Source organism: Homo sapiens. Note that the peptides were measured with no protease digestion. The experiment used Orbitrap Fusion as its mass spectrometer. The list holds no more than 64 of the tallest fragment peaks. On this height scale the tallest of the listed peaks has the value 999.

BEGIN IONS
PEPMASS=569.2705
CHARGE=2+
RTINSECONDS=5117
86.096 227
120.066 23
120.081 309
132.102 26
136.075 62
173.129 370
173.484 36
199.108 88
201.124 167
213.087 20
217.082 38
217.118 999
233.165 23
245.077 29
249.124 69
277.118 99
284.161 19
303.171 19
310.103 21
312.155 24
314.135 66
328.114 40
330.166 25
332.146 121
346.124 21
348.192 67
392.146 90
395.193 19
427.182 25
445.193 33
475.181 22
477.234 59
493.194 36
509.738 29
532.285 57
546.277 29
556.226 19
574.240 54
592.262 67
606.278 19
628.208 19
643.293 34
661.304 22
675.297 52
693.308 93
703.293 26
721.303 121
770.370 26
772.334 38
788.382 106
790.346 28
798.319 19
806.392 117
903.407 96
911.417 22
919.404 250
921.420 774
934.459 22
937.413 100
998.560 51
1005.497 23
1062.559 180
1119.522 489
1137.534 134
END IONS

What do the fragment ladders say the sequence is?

The 2+ precursor at m/z 569.2705 corresponds to a neutral mass of 1136.526 Da.

y ions in order from the C-terminus, measured from water plus a proton (19.018):
y1 120.066: +101.048 = T
y2 217.118: +97.052 = P
y3 332.146: +115.028 = D
y5 546.277: +214.131 = possibly L/I + T (order not shown)
y6 661.304: +115.027 = D
y7 790.346: +129.042 = E
y8 937.413: +147.067 = F
Remainder from the last y ion to MH+: 200.12 = possibly L/I + S, or T + V (order not shown)

b series, read from the N-terminus, beginning at a proton (1.007):
b2 201.124: +200.117 = possibly L/I + S, or T + V (order not shown)
b3 348.192: +147.068 = F
b4 477.234: +129.042 = E
b5 592.262: +115.028 = D
b6 693.308: +101.046 = T
b7 806.392: +113.084 = L/I
b8 921.420: +115.028 = D
From the final b ion to the full peptide (MH+, water subtracted): 198.10 = possibly P + T (order not shown)

Partial sequence: [gap 200.117]FEDTLDPT. Each L may be isoleucine.

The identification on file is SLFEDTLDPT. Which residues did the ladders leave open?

The gap of 200.117 is SL, calculated 200.116.
Its calculated mass is 1136.524 Da, and the precursor gives 1136.526.

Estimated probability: 99%
Interpreted peaks: 120.07 y1 | 217.12 y2 | 332.15 y3 | 546.28 y5 | 661.30 y6 | 790.35 y7 | 937.41 y8 | 201.12 b2 | 348.19 b3 | 477.23 b4 | 592.26 b5 | 693.31 b6 | 806.39 b7 | 921.42 b8 | 199.11 y2-H2O | 314.14 y3-H2O | 643.29 y6-H2O | 772.33 y7-H2O | 919.40 y8-H2O | 675.30 b6-H2O | 788.38 b7-H2O | 903.41 b8-H2O | 173.13 a2 | 1137.53 p | 213.09 internal DP | 217.08 internal DT | 245.08 internal ED | 249.12 internal FE-CO | 277.12 internal FE | 312.16 internal DTL-H2O | 328.11 internal EDT-H2O | 330.17 internal DTL | 346.12 internal EDT | 392.15 internal FED | 445.19 internal DTLD | 493.19 internal FEDT | 86.10 immonium L/I | 120.08 immonium F